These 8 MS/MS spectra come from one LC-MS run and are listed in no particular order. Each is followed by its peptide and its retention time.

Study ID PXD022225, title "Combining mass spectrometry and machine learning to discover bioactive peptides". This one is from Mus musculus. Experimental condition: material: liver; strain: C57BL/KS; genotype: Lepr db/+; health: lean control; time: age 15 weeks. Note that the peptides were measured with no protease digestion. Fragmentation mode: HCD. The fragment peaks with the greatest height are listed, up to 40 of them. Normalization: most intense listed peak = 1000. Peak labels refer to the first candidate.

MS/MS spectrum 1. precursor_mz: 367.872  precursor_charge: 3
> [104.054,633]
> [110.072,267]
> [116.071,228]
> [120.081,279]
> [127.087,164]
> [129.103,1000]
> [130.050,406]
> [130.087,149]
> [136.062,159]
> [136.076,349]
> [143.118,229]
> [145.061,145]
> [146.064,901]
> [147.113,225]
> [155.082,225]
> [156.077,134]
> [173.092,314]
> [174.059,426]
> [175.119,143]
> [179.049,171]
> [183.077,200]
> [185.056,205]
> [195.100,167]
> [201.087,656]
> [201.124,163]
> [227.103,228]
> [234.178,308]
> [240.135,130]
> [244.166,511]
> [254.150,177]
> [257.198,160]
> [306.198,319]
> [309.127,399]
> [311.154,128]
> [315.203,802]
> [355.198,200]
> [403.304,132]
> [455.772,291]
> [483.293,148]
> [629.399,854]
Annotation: y1 +K at 147.113; y3 +KK at 403.304; y5 +PE at 629.399; y5^2 at 315.203; b1 +[Acetyl]-M at 174.059; y1-H2O at 129.103; y1-NH3 at 130.087; y2-H2O at 257.198; y5-H2O^2 at 306.198; y8-H2O^2 at 455.772; a1 at 146.064; int(PEK) at 355.198; int(PEKK) at 483.293; Imm-M at 104.054
Best candidate: [Acetyl]-MEAVPEKKK
Probability correct: 98%
Elution time: 12.4 minutes

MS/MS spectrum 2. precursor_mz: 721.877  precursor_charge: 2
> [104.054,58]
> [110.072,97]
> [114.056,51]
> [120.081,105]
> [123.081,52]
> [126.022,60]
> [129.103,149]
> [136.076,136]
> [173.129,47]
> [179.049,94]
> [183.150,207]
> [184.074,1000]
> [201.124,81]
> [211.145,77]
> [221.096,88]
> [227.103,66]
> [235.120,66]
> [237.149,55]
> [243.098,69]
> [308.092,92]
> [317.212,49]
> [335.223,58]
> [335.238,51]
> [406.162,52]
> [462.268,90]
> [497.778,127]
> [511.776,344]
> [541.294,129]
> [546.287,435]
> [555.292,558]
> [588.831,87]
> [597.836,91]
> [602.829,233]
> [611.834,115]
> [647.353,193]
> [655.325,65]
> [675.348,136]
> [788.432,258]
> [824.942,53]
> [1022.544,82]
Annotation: y2 +AM at 221.096; y6 at 655.325; b1 +[Acetyl]-A at 114.056; b2 +E at 243.098; b3 +Y at 406.162; b5 +LR at 675.348; b6 +L at 788.432; b8 +PH at 1022.544; b8^2 at 511.776; b9^2 +S at 555.292; b10^2 +L at 611.834; b11^2 +A at 647.353; b9-H2O^2 at 546.287; b10-H2O^2 at 602.829; int(SL-CO) at 173.129; int(LP-CO) at 183.150; int(SL) at 201.124; int(LP) at 211.145; int(PH) at 235.120; Imm-M at 104.054; Imm-H at 110.072; Imm-Y at 136.076
Best candidate: [Acetyl]-AEYLRLPHSLAM
Probability correct: 99%
Elution time: 112.2 minutes

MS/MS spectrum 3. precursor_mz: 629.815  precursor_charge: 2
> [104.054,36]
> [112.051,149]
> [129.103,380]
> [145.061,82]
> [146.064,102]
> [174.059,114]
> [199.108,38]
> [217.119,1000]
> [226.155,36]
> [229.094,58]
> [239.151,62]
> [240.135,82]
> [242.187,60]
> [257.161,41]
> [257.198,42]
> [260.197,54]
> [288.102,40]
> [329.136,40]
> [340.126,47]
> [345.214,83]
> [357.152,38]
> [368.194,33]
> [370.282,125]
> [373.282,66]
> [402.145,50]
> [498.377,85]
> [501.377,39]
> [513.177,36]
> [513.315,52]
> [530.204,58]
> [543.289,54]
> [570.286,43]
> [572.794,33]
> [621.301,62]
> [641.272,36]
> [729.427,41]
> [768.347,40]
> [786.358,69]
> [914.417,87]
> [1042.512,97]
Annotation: y2 +PT at 217.119; y3 +K at 345.214; y6 +KQQ at 729.427; y9^2 +NNQ at 543.289; b1 +[Acetyl]-M at 174.059; b2 +N at 288.102; b3 +N at 402.145; b4 +Q at 530.204; b6 +KQ at 786.358; b7 +Q at 914.417; b8 +K at 1042.512; b9^2 +P at 570.286; y2-H2O at 199.108; b4-NH3 at 513.177; b5-NH3 at 641.272; b6-H2O at 768.347; a1 at 146.064; p-NH3^2 at 621.301; int(KP) at 226.155; int(NN) at 229.094; int(QK) at 257.161; int(NNQ) at 357.152; int(KQQK) at 513.315; Imm-M at 104.054
Best candidate: [Acetyl]-MNNQKQQKPT
Probability correct: 99%
Elution time: 7.2 minutes

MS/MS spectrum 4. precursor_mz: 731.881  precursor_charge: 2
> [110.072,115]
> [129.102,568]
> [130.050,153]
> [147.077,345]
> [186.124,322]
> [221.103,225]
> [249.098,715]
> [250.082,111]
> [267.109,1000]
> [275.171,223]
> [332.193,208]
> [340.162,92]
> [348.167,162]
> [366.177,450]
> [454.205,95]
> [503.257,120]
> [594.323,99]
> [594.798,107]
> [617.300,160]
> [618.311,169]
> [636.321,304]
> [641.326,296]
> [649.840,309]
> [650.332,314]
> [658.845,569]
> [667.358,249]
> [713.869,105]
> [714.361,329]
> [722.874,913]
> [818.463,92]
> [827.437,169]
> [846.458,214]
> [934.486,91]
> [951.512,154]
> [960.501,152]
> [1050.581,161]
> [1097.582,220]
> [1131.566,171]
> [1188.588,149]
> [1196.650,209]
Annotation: y1 +Q at 147.077; y2 +K at 275.171; y3 +G at 332.193; y5 +GN at 503.257; y6 +N at 617.300; y8 +PI at 827.437; y10 +NR at 1097.582; y11 +V at 1196.650; y12^2 +H at 667.358; b2 +EH at 267.109; b3 +V at 366.177; b5 +NR at 636.321; b7 +PI at 846.458; b8 +N at 960.501; b10 +GN at 1131.566; b11 +G at 1188.588; b11^2 at 594.798; b12^2 +K at 658.845; y1-NH3 at 130.050; b2-H2O at 249.098; b3-H2O at 348.167; b5-H2O at 618.311; b12-H2O^2 at 649.840; b12-NH3^2 at 650.332; a7 at 818.463; p-H2O^2 at 722.874; int(GK) at 186.124; Imm-H at 110.072
Best candidate: EHVNRPINGNGKQ
Probability correct: 99%
Elution time: 6.1 minutes

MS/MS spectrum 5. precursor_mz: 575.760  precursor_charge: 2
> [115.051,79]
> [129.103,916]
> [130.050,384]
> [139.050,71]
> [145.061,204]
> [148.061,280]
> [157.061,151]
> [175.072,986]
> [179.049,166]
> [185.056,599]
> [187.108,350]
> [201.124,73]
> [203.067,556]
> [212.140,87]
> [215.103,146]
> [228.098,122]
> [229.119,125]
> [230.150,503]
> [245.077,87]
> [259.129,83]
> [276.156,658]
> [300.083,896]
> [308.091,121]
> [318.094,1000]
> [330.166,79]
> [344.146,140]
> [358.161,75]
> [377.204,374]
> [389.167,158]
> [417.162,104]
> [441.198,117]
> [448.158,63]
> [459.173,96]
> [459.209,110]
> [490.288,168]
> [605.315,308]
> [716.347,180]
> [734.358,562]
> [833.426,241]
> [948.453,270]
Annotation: y1 +E at 148.061; y2 +K at 276.156; y3 +T at 377.204; y4 +L at 490.288; y5 +D at 605.315; y6 +E at 734.358; y7 +V at 833.426; y8 +D at 948.453; b2 +DS at 203.067; b3 +D at 318.094; b4 +V at 417.162; y1-H2O at 130.050; y2-NH3 at 259.129; y6-H2O at 716.347; b2-H2O at 185.056; b3-H2O at 300.083; a2 at 175.072; a4 at 389.167; int(DV-CO) at 187.108; int(VE-CO) at 201.124; int(TK-H2O) at 212.140; int(DV) at 215.103; int(VE) at 229.119; int(TK) at 230.150; int(ED) at 245.077; int(DLT) at 330.166; int(DVE) at 344.146; int(EDL) at 358.161; int(DVED) at 459.173; int(EDLT) at 459.209
Best candidate: DSDVEDLTKE
Probability correct: 99%
Elution time: 27.1 minutes

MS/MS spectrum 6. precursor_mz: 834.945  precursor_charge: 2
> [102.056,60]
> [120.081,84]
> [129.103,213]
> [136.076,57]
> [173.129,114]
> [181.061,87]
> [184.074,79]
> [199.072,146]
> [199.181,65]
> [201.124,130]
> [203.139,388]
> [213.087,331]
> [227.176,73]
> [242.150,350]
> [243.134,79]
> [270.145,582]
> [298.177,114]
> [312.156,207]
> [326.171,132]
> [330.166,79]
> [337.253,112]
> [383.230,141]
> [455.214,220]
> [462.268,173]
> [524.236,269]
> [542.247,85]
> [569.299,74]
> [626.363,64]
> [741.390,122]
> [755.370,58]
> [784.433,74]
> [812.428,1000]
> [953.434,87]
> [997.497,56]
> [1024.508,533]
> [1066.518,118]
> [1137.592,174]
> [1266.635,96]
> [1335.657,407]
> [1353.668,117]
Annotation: y2 +LA at 203.139; b3 +[Acetyl]-AGV at 270.145; b4 +L at 383.230; b6 +SR at 626.363; b7 +D at 741.390; b8 +A at 812.428; b10 +PD at 1024.508; b11 +I at 1137.592; b11^2 at 569.299; b12 +E at 1266.635; b13 +S at 1353.668; b13-H2O at 1335.657; a3 at 242.150; a8 at 784.433; int(LS-CO) at 173.129; int(IL-CO) at 199.181; int(LS) at 201.124; int(PD) at 213.087; int(IL) at 227.176; int(IE) at 243.134; int(IES-H2O) at 312.156; int(PDI) at 326.171; int(IES) at 330.166; int(PDIE) at 455.214; int(PDIES) at 542.247; Imm-E at 102.056
Best candidate: [Acetyl]-AGVLSRDAPDIESILA
Probability correct: 99%
Elution time: 116.0 minutes

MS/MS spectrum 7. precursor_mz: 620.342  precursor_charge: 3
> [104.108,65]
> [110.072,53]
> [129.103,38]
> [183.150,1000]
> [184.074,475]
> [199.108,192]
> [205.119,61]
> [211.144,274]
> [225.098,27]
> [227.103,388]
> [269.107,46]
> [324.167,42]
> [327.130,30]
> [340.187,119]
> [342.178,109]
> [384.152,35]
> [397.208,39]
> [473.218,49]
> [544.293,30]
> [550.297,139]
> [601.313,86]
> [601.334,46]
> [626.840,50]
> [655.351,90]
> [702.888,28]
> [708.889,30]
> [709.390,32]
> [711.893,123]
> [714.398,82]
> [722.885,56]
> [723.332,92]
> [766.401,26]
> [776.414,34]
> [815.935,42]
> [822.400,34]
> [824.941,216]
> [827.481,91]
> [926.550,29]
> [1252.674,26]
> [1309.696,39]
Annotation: y2 +SV at 205.119; y3 +H at 342.178; y4 +M at 473.218; y5 +K at 601.313; y6 +L at 714.398; y7 +L at 827.481; y8 +V at 926.550; y11 +PND at 1252.674; y11^2 at 626.840; y12 +G at 1309.696; y12^2 at 655.351; y13^2 +L at 711.893; y14^2 +E at 776.414; y15^2 +P at 824.941; y15^3 at 550.297; b2 +PI at 211.144; y3-H2O at 324.167; y13-H2O^2 at 702.888; y15-H2O^2 at 815.935; a2 at 183.150; int(PE-CO) at 199.108; int(HS) at 225.098; int(PE) at 227.103; int(MH) at 269.107; int(PND) at 327.130; int(IPE) at 340.187; int(GPND) at 384.152; int(PELG) at 397.208; Imm-H at 110.072
Best candidate: PIPELGPNDVLLKMHSV
Probability correct: 99%
Elution time: 112.4 minutes

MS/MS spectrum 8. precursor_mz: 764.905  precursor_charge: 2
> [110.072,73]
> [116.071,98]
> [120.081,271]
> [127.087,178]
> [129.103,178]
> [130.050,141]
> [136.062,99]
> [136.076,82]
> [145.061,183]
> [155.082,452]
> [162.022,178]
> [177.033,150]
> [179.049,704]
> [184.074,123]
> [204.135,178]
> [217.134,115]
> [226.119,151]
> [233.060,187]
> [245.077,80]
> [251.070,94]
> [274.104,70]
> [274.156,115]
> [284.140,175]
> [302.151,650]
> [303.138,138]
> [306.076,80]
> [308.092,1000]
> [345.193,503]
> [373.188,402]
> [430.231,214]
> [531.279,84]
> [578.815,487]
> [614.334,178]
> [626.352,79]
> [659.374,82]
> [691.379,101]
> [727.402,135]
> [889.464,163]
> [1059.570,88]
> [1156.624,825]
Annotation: y2 +GK at 204.135; y4 +PE at 430.231; y5 +T at 531.279; y6 +K at 659.374; y8 +TE at 889.464; y10 +GI at 1059.570; y11 +P at 1156.624; y11^2 at 578.815; y12^2 +A at 614.334; b2 +GP at 155.082; b3 +F at 302.151; b4 +A at 373.188; y1-H2O at 129.103; b3-H2O at 284.140; a2 at 127.087; a3 at 274.156; a4 at 345.193; int(APG) at 226.119; int(PGITEK) at 626.352; Imm-F at 120.081
Best candidate: GPFAPGITEKTPEGK
Probability correct: 99%
Elution time: 30.7 minutes